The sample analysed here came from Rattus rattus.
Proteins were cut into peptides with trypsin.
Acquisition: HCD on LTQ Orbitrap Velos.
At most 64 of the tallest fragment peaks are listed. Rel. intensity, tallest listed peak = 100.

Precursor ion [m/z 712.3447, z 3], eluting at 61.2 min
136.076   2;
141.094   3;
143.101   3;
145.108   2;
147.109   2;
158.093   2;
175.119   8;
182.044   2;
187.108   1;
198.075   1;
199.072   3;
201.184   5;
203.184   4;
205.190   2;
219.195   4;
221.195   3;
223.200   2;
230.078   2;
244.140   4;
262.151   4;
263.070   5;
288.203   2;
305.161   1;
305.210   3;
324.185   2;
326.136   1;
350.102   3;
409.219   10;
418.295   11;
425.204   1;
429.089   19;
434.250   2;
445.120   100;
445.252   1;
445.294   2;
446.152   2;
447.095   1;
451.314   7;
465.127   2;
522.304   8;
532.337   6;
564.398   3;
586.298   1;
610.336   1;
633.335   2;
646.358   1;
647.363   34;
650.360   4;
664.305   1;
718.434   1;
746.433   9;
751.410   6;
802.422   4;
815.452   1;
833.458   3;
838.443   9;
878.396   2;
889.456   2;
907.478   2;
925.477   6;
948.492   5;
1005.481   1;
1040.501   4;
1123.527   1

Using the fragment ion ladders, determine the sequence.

Precursor record: m/z 712.3447 | charge 3+ | neutral mass 2134.012 Da.

Stepping through the y ions from the C-terminus, beginning from water plus a proton (19.018):
y1 175.119: +156.101 = R
y2 262.151: +87.032 = S
y3 409.219: +147.068 = F
y4 522.304: +113.085 = L/I
y5 650.360: +128.056 = Q
y6 751.410: +101.050 = T
y7 838.443: +87.033 = S
y8 925.477: +87.034 = S
y9 1040.501: +115.024 = D
Remainder from the last y ion to MH+: 1094.52 = an unread stretch

b series (read from the N-terminus; start 1.007, a proton):
b1 418.295: +417.288 = L/I with the terminal +304.21
b2 532.337: +114.042 = N
b3 647.363: +115.026 = D
b4 746.433: +99.070 = V
b5 833.458: +87.025 = S
b6 948.492: +115.034 = D

Between the cleavages of b 948.492 and y 1040.501, by the precursor mass: 147.03 = M(+15.99)

So the match is (itraq8)-LNDVSDM(ox)DSSTQIFSR, and its mass works out to 2134.016 Da. These steps cannot tell L from I.

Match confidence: 99%
Fragment assignments:
- y1-NH3, 158.09
- y1, 175.12
- y2-H2O, 244.14
- y2, 262.15
- cleaved tag, 305.21
- int SDM(ox), 350.10
- y3, 409.22
- b1, 418.30
- int SDM(ox)D, 465.13
- y4, 522.30
- b2, 532.34
- y5-NH3, 633.34
- b3, 647.36
- y5, 650.36
- a4, 718.43
- b4, 746.43
- y6, 751.41
- b5-H2O, 815.45
- b5, 833.46
- y7, 838.44
- y8, 925.48
- b6, 948.49
- y9, 1040.50
- y10-CH4SO, 1123.53